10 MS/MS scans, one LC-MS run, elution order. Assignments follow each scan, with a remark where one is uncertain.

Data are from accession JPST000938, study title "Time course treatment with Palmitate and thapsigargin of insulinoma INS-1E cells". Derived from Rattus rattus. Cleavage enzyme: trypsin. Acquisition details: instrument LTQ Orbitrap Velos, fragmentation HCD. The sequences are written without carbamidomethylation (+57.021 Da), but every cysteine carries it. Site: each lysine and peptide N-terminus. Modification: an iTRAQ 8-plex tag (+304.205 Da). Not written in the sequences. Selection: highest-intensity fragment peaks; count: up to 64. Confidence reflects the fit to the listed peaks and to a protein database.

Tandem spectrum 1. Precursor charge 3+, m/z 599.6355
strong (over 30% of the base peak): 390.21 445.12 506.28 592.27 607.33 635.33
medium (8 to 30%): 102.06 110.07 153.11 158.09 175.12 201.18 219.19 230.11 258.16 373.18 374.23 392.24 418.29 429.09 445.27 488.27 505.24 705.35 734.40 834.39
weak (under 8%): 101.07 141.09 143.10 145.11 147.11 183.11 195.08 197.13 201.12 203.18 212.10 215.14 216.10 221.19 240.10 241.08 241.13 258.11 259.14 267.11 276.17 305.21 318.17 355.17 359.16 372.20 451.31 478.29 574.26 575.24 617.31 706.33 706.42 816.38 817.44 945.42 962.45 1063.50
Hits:
1. SNEVTQEISDNTR | secure
Assignments:
- 175.12: y1
- 276.17: y2
- 390.21: y3
- 505.24: y4
- 592.27: y5
- 705.35: y6
- 834.39: y7
- 962.45: y8
- 1063.50: y9
- 392.24: b1
- 506.28: b2
- 635.33: b3
- 734.40: b4
- 158.09: y1-NH3
- 258.16: y2-H2O
- 259.14: y2-NH3
- 372.20: y3-H2O
- 373.18: y3-NH3
- 574.26: y5-H2O
- 575.24: y5-NH3
- 816.38: y7-H2O
- 945.42: y8-NH3
- 488.27: b2-H2O
- 817.44: b5-H2O
- 478.29: a2
- 607.33: a3
- 183.11: VT-H2O internal
- 201.12: VT internal
- 212.10: TQ-H2O internal
- 216.10: NT internal
- 230.11: TQ internal
- 240.10: QE-H2O internal
- 258.11: QE internal
- 359.16: TQE internal
- 101.07: Q immonium
- 102.06: E immonium
- 305.21: whole tag

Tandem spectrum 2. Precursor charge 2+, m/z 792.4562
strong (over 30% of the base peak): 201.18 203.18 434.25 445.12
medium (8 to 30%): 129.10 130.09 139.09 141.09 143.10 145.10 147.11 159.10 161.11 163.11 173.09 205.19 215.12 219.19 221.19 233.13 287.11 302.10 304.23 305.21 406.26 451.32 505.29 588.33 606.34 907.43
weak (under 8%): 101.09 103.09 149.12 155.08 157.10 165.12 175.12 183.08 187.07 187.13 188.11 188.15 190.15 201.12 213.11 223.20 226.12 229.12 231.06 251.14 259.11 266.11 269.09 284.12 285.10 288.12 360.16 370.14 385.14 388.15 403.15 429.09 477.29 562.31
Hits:
1. EATADDLIK | secure
Assignments:
- 451.32: y1
- 434.25: b1
- 505.29: b2
- 606.34: b3
- 907.43: b6
- 588.33: b3-H2O
- 406.26: a1
- 477.29: a2
- 288.12: TAD internal
- 302.10: ADD internal
- 403.15: TADD internal
- 305.21: whole tag

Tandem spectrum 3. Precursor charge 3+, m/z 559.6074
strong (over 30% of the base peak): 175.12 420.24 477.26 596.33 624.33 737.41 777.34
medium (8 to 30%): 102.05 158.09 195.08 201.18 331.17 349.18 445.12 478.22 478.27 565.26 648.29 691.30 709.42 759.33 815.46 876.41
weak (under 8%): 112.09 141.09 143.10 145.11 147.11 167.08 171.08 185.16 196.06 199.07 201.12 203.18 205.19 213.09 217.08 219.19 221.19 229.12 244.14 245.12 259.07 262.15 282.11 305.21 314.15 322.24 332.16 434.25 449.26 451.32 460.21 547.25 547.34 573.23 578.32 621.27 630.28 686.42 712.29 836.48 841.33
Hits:
1. DGFLVEM(ox)SESSR | secure
Assignments:
- 175.12: y1
- 262.15: y2
- 349.18: y3
- 478.22: y4
- 565.26: y5
- 712.29: y6
- 841.33: y7
- 420.24: b1
- 477.26: b2
- 624.33: b3
- 737.41: b4
- 836.48: b5
- 158.09: y1-NH3
- 244.14: y2-H2O
- 245.12: y2-NH3
- 331.17: y3-H2O
- 332.16: y3-NH3
- 460.21: y4-H2O
- 547.25: y5-H2O
- 648.29: y6-CH4SO
- 777.34: y7-CH4SO
- 876.41: y8-CH4SO
- 449.26: a2
- 596.33: a3
- 709.42: a4
- 199.07: SE-H2O internal
- 201.12: VE-CO internal
- 217.08: SE internal
- 229.12: VE internal
- 102.05: E immonium
- 112.09: R-NH3 immonium
- 305.21: whole tag
- 478.27: b2 isotope

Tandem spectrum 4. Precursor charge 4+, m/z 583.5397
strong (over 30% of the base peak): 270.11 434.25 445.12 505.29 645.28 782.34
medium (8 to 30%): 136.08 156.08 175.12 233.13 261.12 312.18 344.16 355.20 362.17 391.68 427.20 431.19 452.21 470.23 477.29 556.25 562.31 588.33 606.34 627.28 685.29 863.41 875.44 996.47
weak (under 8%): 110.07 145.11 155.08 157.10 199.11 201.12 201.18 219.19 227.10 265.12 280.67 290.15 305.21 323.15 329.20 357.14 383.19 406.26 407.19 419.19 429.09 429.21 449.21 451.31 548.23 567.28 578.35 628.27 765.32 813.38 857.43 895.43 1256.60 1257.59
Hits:
1. GTPYWMAPEVINESGYGR | uncertain
Assignments:
- 175.12: y1
- 782.34: y7
- 391.68: y7(2+)
- 895.43: y8
- 765.32: y7-NH3
- 344.16: TPY-H2O internal
- 362.17: TPY internal
- 136.08: Y immonium
- 305.21: whole tag

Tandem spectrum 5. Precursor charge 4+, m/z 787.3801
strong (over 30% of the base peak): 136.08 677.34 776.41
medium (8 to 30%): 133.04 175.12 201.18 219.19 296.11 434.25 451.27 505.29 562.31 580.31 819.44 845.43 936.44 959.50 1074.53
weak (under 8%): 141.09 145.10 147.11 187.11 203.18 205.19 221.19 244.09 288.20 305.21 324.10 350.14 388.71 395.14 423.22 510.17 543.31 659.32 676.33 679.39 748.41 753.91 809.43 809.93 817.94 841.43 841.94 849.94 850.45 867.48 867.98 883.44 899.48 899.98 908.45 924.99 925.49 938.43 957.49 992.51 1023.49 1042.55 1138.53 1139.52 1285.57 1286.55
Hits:
1. EAGDVCYADVQKDGM(ox)GM(ox)VEYLR | secure
Assignments:
- 175.12: y1
- 288.20: y2
- 451.27: y3
- 580.31: y4
- 679.39: y5
- 883.44: y7
- 434.25: b1
- 505.29: b2
- 562.31: b3
- 677.34: b4
- 776.41: b5
- 936.44: b6
- 1285.57: b9
- 819.44: y7-CH4SO
- 1023.49: y9-CH4SO
- 1138.53: y10-CH4SO
- 659.32: b4-H2O
- 748.41: a5
- 908.45: a6
- 244.09: AGD internal
- 296.11: CY-CO internal
- 324.10: CY internal
- 350.14: YAD internal
- 395.14: CYA internal
- 510.17: CYAD internal
- 133.04: C(cam) immonium
- 136.08: Y immonium
- 305.21: whole tag
- 1286.55: b9 isotope

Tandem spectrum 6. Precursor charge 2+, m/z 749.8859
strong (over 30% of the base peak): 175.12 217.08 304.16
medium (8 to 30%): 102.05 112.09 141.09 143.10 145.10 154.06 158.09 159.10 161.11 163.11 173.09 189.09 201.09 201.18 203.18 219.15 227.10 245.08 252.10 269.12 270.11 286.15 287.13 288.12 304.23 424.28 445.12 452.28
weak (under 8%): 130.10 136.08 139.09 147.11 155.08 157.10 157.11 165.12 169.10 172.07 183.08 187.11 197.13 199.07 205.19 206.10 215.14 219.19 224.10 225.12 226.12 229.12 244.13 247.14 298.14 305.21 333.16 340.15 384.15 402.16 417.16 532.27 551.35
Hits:
1. FVSEAELDER | secure
Assignments:
- 175.12: y1
- 304.16: y2
- 532.27: y4
- 452.28: b1
- 551.35: b2
- 157.11: y1-H2O
- 158.09: y1-NH3
- 286.15: y2-H2O
- 287.13: y2-NH3
- 402.16: y3-NH3
- 424.28: a1
- 270.11: SEA-H2O internal
- 288.12: SEA internal
- 417.16: SEAE internal
- 102.05: E immonium
- 112.09: R-NH3 immonium
- 305.21: whole tag

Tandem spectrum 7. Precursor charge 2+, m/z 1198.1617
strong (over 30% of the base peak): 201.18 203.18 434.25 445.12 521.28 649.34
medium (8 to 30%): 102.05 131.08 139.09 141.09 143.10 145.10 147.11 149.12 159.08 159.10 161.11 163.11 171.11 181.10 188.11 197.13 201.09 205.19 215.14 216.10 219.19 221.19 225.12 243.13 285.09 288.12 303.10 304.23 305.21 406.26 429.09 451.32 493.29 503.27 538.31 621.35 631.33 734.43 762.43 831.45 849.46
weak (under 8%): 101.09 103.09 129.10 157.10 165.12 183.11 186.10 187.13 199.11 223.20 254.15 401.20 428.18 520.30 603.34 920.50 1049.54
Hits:
1. ESQISAEIELLPTNDK | secure
Assignments:
- 451.32: y1
- 434.25: b1
- 521.28: b2
- 649.34: b3
- 762.43: b4
- 849.46: b5
- 920.50: b6
- 1049.54: b7
- 503.27: b2-H2O
- 631.33: b3-H2O
- 831.45: b5-H2O
- 406.26: a1
- 493.29: a2
- 621.35: a3
- 734.43: a4
- 288.12: SAE internal
- 401.20: ISAE internal
- 428.18: PTND internal
- 102.05: E immonium
- 305.21: whole tag

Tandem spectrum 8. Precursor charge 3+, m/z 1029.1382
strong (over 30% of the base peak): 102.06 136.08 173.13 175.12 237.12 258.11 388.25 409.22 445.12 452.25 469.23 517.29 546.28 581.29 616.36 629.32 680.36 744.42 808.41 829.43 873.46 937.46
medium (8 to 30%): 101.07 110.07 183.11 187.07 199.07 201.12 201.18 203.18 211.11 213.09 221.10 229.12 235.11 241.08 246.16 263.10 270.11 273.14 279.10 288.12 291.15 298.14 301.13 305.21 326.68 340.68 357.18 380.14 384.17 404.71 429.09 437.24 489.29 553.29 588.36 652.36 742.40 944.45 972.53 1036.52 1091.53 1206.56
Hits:
1. M(ox)EVQEVESLGETYDFDSIM(ox)HYAR | probable
Assignments:
- 175.12: y1
- 246.16: y2
- 409.22: y3
- 546.28: y4
- 452.25: b1
- 581.29: b2
- 680.36: b3
- 808.41: b4
- 937.46: b5
- 1036.52: b6
- 629.32: y5-CH4SO
- 742.40: y6-CH4SO
- 829.43: y7-CH4SO
- 944.45: y8-CH4SO
- 1091.53: y9-CH4SO
- 1206.56: y10-CH4SO
- 517.29: b2-CH4SO
- 616.36: b3-CH4SO
- 744.42: b4-CH4SO
- 873.46: b5-CH4SO
- 972.53: b6-CH4SO
- 553.29: a2
- 652.36: a3
- 270.11: GET-H2O internal
- 288.12: GET internal
- 357.18: EVQ internal
- 380.14: TYD internal
- 101.07: Q immonium
- 102.06: E immonium
- 110.07: H immonium
- 136.08: Y immonium
- 305.21: whole tag

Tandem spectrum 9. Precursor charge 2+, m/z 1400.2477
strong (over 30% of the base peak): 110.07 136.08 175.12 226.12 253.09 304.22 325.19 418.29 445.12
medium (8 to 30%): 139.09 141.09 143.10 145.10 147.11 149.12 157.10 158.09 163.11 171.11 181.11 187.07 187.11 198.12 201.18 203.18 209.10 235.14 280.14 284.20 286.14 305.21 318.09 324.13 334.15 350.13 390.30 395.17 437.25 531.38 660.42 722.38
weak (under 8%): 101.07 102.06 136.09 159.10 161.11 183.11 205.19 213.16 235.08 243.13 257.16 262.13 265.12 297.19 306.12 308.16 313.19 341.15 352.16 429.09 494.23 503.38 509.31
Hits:
1. LLEVSDDPQVLAVAAHDVGEYVR | favoured
2. LIEKQISQM(ox)ADDTVAELDR | outside chance
More than one sequence is compatible with the scan.
Assignments, taking the likeliest candidate:
- 175.12: y1
- 437.25: y3
- 722.38: y6
- 418.29: b1
- 531.38: b2
- 660.42: b3
- 158.09: y1-NH3
- 257.16: y2-NH3
- 390.30: a1
- 503.38: a2
- 280.14: AAH internal
- 284.20: VLA internal
- 286.14: VGE internal
- 318.09: SDD internal
- 324.13: AHD internal
- 325.19: PQV internal
- 341.15: DPQ internal
- 350.13: GEY internal
- 352.16: HDV internal
- 395.17: AAHD internal
- 509.31: PQVLA internal
- 101.07: Q immonium
- 102.06: E immonium
- 110.07: H immonium
- 136.08: Y immonium
- 305.21: whole tag

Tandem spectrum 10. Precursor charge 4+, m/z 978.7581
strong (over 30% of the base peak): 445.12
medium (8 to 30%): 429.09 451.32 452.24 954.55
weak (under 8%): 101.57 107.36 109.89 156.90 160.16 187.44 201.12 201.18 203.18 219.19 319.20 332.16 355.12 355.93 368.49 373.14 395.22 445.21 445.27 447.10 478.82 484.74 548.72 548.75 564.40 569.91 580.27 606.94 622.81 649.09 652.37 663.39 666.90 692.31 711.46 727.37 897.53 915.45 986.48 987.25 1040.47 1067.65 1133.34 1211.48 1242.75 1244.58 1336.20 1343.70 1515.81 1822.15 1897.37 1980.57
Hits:
1. M(ox)FQSTAGSGGVQEDALM(ox)AVSTLVEVLGGEFLK | probable
Assignments:
- 451.32: y1
- 564.40: y2
- 711.46: y3
- 897.53: y5
- 954.55: y6
- 1067.65: y7
- 452.24: b1
- 727.37: b3
- 915.45: b5
- 986.48: b6
- 1244.58: b10
- 332.16: ALM(ox) internal
- 355.12: QED-H2O internal
- 373.14: QED internal